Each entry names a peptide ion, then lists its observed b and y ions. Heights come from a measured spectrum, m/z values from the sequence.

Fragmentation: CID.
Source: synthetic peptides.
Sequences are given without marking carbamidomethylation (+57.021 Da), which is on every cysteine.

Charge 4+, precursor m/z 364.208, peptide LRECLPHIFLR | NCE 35
mass 135.600 i 1 label b2 2+; mass 175.119 i 1 label y1; mass 200.121 i 1 label b3 2+; mass 218.139 i 1 label y3 2+; mass 229.143 i 1 label y5 3+; mass 261.494 i 3 label y6 3+; mass 270.192 i 3 label b2; mass 274.681 i 9 label y4 2+;
mass 280.136 i 7 label b4 2+; mass 288.203 i 3 label y2; mass 299.189 i 1 label y7 3+; mass 302.825 i 3 label b7 3+; mass 336.679 i 16 label b5 2+; mass 340.520 i 2 label b8 3+; mass 343.211 i 10 label y5 2+; mass 352.532 i 2 label y8 3+;
mass 385.205 i 2 label b6 2+; mass 391.737 i 100 label y6 2+; mass 395.546 i 2 label y9 3+; mass 399.235 i 2 label b3; mass 427.238 i 1 label b10 3+; mass 435.271 i 8 label y3; mass 447.580 i 24 label y10 3+; mass 448.279 i 15 label y7 2+;
mass 453.734 i 15 label b7 2+; mass 510.276 i 1 label b8 2+; mass 528.295 i 2 label y8 2+; mass 548.355 i 8 label y4; mass 559.266 i 18 label b4; mass 583.811 i 2 label b9 2+; mass 592.816 i 3 label y9 2+; mass 672.350 i 1 label b5;
mass 685.414 i 1 label y5; mass 769.403 i 1 label b6; mass 782.467 i 1 label y6; mass 895.551 i 1 label y7

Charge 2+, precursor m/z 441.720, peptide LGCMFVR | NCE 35
mass 171.113 i 12 label b2; mass 175.119 i 29 label y1; mass 274.187 i 18 label y2; mass 331.143 i 38 label b3; mass 356.667 i 100 label y5 2+; mass 385.178 i 5 label y6 2+; mass 421.256 i 45 label y3; mass 462.184 i 10 label b4;
mass 552.296 i 64 label y4; mass 609.252 i 12 label b5; mass 708.321 i 13 label b6; mass 712.327 i 44 label y5; mass 769.348 i 43 label y6

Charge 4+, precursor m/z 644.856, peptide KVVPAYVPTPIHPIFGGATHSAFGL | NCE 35
mass 189.123 i 1 label y2; mass 228.171 i 1 label b2; mass 248.168 i 1 label b5 2+; mass 316.164 i 1 label y6 2+; mass 327.239 i 1 label b3; mass 329.700 i 2 label b6 2+; mass 336.192 i 2 label y3; mass 366.687 i 1 label y7 2+;
mass 379.234 i 17 label b7 2+; mass 402.206 i 1 label y8 2+; mass 407.229 i 1 label y4; mass 424.292 i 1 label b4; mass 427.760 i 1 label b8 2+; mass 430.717 i 1 label y9 2+; mass 459.227 i 1 label y10 2+; mass 467.275 i 1 label b13 3+;
mass 471.242 i 1 label y14 3+; mass 478.284 i 2 label b9 2+; mass 494.261 i 1 label y5; mass 495.329 i 4 label b5; mass 504.969 i 1 label b14 3+; mass 508.937 i 1 label y15 3+; mass 532.762 i 1 label y11 2+; mass 541.288 i 1 label y16 3+;
mass 553.992 i 1 label b15 3+; mass 589.304 i 1 label y12 2+; mass 592.007 i 1 label b17 3+; mass 615.686 i 1 label b18 3+; mass 631.320 i 2 label y6; mass 649.368 i 1 label b19 3+; mass 651.882 i 1 label b12 2+; mass 658.392 i 31 label b6;
mass 694.698 i 1 label y20 3+; mass 695.054 i 1 label b20 3+; mass 700.408 i 1 label b13 2+; mass 706.359 i 1 label y14 2+; mass 718.377 i 1 label y21 3+; mass 732.367 i 1 label y7; mass 757.461 i 27 label b7; mass 762.902 i 1 label y15 2+;
mass 783.751 i 1 label y23 3+; mass 811.428 i 9 label y16 2+; mass 830.485 i 1 label b15 2+; mass 858.995 i 1 label b16 2+; mass 860.426 i 1 label y9; mass 861.952 i 3 label y17 2+; mass 887.506 i 1 label b17 2+; mass 910.478 i 100 label y18 2+;
mass 917.448 i 1 label y10; mass 955.561 i 1 label b9; mass 960.012 i 1 label y19 2+; mass 973.549 i 1 label b19 2+; mass 1041.544 i 1 label y20 2+; mass 1042.078 i 1 label b20 2+; mass 1052.614 i 1 label b10; mass 1064.516 i 2 label y11;
mass 1085.594 i 1 label b21 2+; mass 1125.589 i 1 label y22 2+; mass 1177.600 i 1 label y12; mass 1274.653 i 1 label y13; mass 1399.810 i 1 label b13; mass 1411.712 i 1 label y14; mass 1524.796 i 1 label y15